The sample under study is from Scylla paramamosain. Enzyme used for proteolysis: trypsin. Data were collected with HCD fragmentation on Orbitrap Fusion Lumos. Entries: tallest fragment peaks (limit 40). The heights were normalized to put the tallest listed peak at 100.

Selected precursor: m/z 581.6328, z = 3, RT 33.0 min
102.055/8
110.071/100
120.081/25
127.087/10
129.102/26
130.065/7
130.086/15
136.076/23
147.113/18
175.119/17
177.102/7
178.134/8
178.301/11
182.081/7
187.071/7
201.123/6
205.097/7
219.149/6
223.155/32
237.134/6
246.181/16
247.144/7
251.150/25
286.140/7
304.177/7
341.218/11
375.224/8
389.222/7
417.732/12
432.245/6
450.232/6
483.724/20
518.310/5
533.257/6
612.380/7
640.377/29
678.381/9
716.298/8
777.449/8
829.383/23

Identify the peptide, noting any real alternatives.
HLASSGFEHVFVGEVK - 0.99

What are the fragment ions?
102.055 = E immonium, 110.071 = H immonium, 120.081 = F immonium, 129.102 = y1-H2O, 130.086 = y1-NH3, 147.113 = y1, 177.102 = internal GF-CO, 187.071 = internal GE, 205.097 = internal GF, 219.149 = internal VF-CO, 223.155 = a2, 237.134 = internal HV, 246.181 = y2, 247.144 = internal VF, 251.150 = b2, 286.140 = internal VGE, 304.177 = b3-H2O, 375.224 = y3, 432.245 = y4, 483.724 = b9^2, 533.257 = b10^2, 678.381 = y6, 777.449 = y7, 829.383 = b8

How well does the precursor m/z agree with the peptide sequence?
The deviation from the calculated m/z of 581.6335 is -1.3 ppm.

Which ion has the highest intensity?
The signal at m/z 110.071 is annotated H immonium: the immonium ion of histidine.

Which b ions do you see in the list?
b2, b8, b9 and b10.

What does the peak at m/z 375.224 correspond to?
The peak at m/z 375.224 is the ion y3, which here means the last 3 residues (EVK), charge 1+.